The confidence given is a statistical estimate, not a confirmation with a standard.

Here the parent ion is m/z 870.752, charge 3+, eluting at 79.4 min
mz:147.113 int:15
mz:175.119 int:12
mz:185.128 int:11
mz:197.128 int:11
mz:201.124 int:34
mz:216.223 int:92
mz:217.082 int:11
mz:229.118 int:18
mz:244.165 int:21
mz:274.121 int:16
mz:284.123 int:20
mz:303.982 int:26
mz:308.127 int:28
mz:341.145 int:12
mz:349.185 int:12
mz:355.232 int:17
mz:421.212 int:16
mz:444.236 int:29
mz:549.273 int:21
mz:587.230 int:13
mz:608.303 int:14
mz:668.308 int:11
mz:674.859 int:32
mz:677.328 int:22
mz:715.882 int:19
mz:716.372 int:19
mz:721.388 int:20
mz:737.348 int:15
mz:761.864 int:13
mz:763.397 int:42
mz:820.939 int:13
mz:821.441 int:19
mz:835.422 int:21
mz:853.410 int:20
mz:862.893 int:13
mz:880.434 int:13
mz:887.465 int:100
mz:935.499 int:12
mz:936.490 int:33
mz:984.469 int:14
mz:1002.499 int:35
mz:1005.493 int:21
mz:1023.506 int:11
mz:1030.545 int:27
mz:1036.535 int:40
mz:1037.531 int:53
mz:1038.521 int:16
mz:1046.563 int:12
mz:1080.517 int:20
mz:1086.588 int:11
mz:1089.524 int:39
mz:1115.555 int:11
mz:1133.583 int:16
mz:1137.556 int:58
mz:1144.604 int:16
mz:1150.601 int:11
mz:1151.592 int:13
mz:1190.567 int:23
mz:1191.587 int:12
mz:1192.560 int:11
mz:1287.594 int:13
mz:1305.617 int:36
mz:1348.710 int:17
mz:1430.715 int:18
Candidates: {"DIIEHLNTSGGPADTSDPLQQ(+0.98)IC(+57.02)K": "55%", "none of these": "45%"}
Observed mass: 2609.234 Da
Peak assignments:
147.113 y1
201.124 a2
217.082 int. DT
229.118 b2
274.121 int. IC(+57.02)
284.123 int. PAD
341.145 int. GPAD
444.236 y7 2+
549.273 y4
587.230 int. PADTSD
608.303 b5
677.328 y5
721.388 b6
737.348 y13 2+
835.422 b7
887.465 y7
936.490 b8
984.469 y8-H2O
1002.499 y8
1005.493 b9-H2O
1023.506 b9
1080.517 b10
1089.524 y9
1137.556 b11
1190.567 y10
1287.594 y11-H2O
1305.617 y11

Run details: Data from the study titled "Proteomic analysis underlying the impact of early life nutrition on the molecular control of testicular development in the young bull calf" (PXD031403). The material is from Bos taurus. Sample details: material: testes parenchyma. The digest was prepared with trypsin. Which instrument and fragmentation? Q Exactive and HCD.